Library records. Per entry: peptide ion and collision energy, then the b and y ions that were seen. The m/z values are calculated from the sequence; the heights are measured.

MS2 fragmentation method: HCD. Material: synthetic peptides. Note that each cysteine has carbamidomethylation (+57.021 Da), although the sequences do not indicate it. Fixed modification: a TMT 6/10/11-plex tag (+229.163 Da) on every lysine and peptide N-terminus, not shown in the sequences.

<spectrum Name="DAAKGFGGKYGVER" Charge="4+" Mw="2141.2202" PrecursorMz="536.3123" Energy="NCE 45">
<mzs>175.119 304.162 345.197 403.230 416.234 422.768 451.279 460.251 487.271 507.312 519.301 524.813 547.811 552.659 553.324 561.666 576.338 580.673 581.835 600.017 613.696 621.346 623.315 649.856 656.710 828.485 1094.616 1298.705</mzs>
<intensities>100 6 39 2 18 7 11 9 11 14 2 3 3 9 4 4 1 14 4 8 3 2 6 5 7 3 2 1</intensities>
<label>"y1" "y2" "b1" "y3" "b2" "b4^2" "b5^2" "y4" "b3" "b9^3" "y7^2" "b6^2" "y8^2" "y11^3" "b7^2" "b10^3" "y12^3" "b11^3" "b8^2" "y13^3" "b12^3" "y9^2" "y5" "y10^2" "b13^3" "y11^2" "y8" "y10"</label>
</spectrum>

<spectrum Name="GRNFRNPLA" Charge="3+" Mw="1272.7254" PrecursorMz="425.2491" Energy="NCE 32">
<mzs>222.150 279.172 300.192 430.756 487.778 536.304 570.336 717.404 831.447</mzs>
<intensities>100 50 50 75 75 25 75 25 25</intensities>
<label>"b2^2" "b3^2" "y3" "b5^2" "b6^2" "b7^2" "y5" "y6" "y7"</label>
</spectrum>

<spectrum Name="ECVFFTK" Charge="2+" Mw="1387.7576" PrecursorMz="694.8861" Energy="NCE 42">
<mzs>359.213 376.276 477.323 519.243 618.312 624.392 765.380 771.460 870.529 912.449 1013.496 1030.559</mzs>
<intensities>93 57 48 100 51 28 43 24 6 13 4 5</intensities>
<label>"b1" "y1" "y2" "b2" "b3" "y3" "b4" "y4" "y5" "b5" "b6" "y6"</label>
</spectrum>

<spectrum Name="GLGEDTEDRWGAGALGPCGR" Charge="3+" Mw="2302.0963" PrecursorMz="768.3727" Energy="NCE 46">
<mzs>175.119 232.140 287.192 400.276 457.297 489.224 546.245 586.340 629.317 659.329 701.367 787.388 801.876 802.414 858.425 915.447 931.457 1046.484</mzs>
<intensities>89 38 85 55 47 31 80 54 40 47 100 100 30 40 23 86 27 23</intensities>
<label>"y1" "y2" "b1" "b2" "b3" "y4" "y5" "b4" "y12^2" "y6" "b5" "y8" "y15^2" "b6" "y9" "y10" "b7" "b8"</label>
</spectrum>

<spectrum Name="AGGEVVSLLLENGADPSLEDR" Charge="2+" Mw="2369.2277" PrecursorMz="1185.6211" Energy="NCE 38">
<mzs>175.119 290.146 301.207 358.229 415.250 419.188 532.273 544.293 643.361 716.357 742.430 829.462 831.384 942.546 959.443 1055.630 1073.486 1168.714 1202.528 1297.756 1315.612 1428.697 1654.885</mzs>
<intensities>20 9 6 3 3 1 1 22 18 100 15 13 1 9 1 9 2 3 1 2 1 1 3</intensities>
<label>"y1" "y2" "b1" "b2" "b3" "y3" "y4" "b4" "b5" "y6" "b6" "b7" "y7" "b8" "y9" "b9" "y10" "b10" "y11" "b11" "y12" "y13" "b15"</label>
</spectrum>

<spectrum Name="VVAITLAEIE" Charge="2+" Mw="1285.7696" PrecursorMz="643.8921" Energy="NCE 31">
<mzs>148.060 261.145 329.239 390.187 428.307 461.224 499.344 612.428 713.476 826.560 897.597 1026.640</mzs>
<intensities>24 66 5 2 6 2 16 42 100 48 47 97</intensities>
<label>"y1" "y2" "b1" "y3" "b2" "y4" "b3" "b4" "b5" "b6" "b7" "b8"</label>
</spectrum>